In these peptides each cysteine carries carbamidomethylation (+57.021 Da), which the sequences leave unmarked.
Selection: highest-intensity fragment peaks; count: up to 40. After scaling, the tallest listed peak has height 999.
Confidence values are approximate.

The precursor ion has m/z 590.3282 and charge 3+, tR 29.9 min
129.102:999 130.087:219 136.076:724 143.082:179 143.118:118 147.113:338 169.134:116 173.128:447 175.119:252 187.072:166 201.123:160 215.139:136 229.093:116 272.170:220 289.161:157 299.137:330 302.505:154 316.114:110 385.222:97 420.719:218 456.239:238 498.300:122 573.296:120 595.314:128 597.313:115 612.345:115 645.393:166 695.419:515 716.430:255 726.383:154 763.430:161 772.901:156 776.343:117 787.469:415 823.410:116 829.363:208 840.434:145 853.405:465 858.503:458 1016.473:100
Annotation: y1 = 147.113; y6 = 645.393; y7 = 716.430; y8 = 787.469; y9 = 858.503; b4 = 385.222; b5 = 498.300; b6 = 612.345; b7 = 726.383; b8 = 840.434; b8++ = 420.719; b9++ = 456.239; y1-H2O = 129.102; y1-NH3 = 130.087; b6-NH3 = 595.314; b8-NH3 = 823.410
Suggested sequence: KANALNNNAAAANTALVK (confident)
Mods: none; Formula: C74H129N25O25; Precursor mass error: +2.0 ppm; Explained intensity: 44%; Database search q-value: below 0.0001; Neutral mass: 1767.963 Da

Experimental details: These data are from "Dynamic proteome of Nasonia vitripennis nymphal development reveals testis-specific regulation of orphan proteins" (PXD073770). The biological material was derived from Nasonia vitripennis. Digest: trypsin. Analysis was carried out on Q Exactive HF.